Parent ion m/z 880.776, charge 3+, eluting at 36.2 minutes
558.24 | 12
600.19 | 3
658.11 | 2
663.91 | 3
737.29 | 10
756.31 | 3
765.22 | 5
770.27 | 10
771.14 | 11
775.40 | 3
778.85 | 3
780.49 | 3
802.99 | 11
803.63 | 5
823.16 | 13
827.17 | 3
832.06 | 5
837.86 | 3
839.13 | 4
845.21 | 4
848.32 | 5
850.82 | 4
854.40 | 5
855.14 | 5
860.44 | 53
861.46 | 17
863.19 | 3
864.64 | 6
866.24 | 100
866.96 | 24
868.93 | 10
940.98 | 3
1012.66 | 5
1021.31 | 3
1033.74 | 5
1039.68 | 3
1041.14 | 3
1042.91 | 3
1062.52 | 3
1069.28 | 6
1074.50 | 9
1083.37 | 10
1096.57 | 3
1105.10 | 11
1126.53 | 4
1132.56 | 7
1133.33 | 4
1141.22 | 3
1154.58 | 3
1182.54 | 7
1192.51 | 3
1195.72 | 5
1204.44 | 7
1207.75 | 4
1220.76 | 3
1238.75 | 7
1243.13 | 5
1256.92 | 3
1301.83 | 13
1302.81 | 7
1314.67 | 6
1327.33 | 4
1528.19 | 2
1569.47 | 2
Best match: LSELLSRPVTFAPDC[+57.0215]LNAADVVSK and a calcium ion in place of two protons (+37.947 Da), position not fixed by the fragments
Certainty: 0.40
Lower-ranked matches: other, probability 0.60
Assigned peaks: 558.24 = y10++, 658.11 = b12++, 663.91 = y12++, 771.14 = y21+++, 823.16 = y15++ or y8-H2O, 1105.10 = b20++, 1154.58 = b21++, 1220.76 = y22++, 1314.67 = b12

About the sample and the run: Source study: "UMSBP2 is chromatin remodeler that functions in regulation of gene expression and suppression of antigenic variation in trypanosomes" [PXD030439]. The sample was obtained from Trypanosoma brucei. Experimental condition: material: cell lysate; treatment: affinity pull-down with TbUMSBP2 bait; extract: high-salt eluate, SDS-PAGE gel band, tryptic digest. Proteins were cut into peptides with trypsin. The measurements used LTQ Orbitrap as the mass spectrometer and CID for fragmentation. Low-resolution MS/MS; allow 0.5 m/z on fragment masses.